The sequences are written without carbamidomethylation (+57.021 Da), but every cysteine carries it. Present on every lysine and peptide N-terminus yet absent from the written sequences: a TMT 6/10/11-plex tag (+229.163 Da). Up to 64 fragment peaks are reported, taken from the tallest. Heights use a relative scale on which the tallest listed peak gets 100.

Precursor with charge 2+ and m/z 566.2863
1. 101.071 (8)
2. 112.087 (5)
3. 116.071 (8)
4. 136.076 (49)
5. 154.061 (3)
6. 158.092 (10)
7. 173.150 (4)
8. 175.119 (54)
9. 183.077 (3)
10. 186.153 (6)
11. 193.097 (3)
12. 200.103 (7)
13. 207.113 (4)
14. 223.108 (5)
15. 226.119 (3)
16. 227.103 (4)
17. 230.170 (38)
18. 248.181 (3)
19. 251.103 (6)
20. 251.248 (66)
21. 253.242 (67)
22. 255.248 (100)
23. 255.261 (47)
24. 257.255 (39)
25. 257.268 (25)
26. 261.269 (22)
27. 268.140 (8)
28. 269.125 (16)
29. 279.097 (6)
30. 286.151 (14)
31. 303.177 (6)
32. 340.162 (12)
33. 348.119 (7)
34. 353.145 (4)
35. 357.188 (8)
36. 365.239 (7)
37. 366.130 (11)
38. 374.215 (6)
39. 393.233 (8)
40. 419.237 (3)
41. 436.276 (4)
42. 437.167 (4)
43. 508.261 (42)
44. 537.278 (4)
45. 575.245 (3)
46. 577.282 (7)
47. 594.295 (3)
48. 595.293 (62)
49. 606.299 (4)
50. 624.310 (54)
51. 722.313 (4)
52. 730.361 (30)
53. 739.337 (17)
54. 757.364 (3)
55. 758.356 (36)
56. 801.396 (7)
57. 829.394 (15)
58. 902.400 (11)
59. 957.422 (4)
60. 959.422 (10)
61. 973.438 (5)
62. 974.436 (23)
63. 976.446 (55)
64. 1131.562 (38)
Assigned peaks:
b3: 595.293
y1: 175.119
y5: 624.310
immonium Y: 136.076
b2: 508.261
tag ion: 230.170
prec: 1131.562
b4: 758.356
a4: 730.361
y6: 739.337
b5: 829.394
y2-NH3: 286.151
internal-DSY: 366.130
y1-NH3: 158.092
immonium Q: 101.071
b1: 393.233
y3-NH3: 357.188
a5: 801.396
internal-DSY-H2O: 348.119
a1: 365.239
b3-H2O: 577.282
y3: 374.215
y2: 303.177
immonium R-NH3: 112.087
internal-DSYA: 437.167
y6-NH3: 722.313
y4: 537.278
y5-H2O: 606.299
Rank 1: YDSYAQR, probability 0.99
Monoisotopic mass: 1130.5559 Da | Source protein: Nipsnap homolog 3A (C. elegans) (A0A3Q2DSA3) | Position in protein: 92-98 | Species: Cyprinodon variegatus | Precursor neutral mass: 1130.558 Da

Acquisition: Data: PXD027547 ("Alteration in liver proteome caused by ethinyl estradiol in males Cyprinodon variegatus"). Source organism: Cyprinodon variegatus. Experimental condition: run type: fraction series; material: liver; sex: male; TMT mix: 5 ethinyl estradiol 100 ng/L pools and 5 solvent control (DMSO) pools; time: 7 days exposure. Proteins were cut into peptides with trypsin. These spectra were measured on LTQ Orbitrap Elite.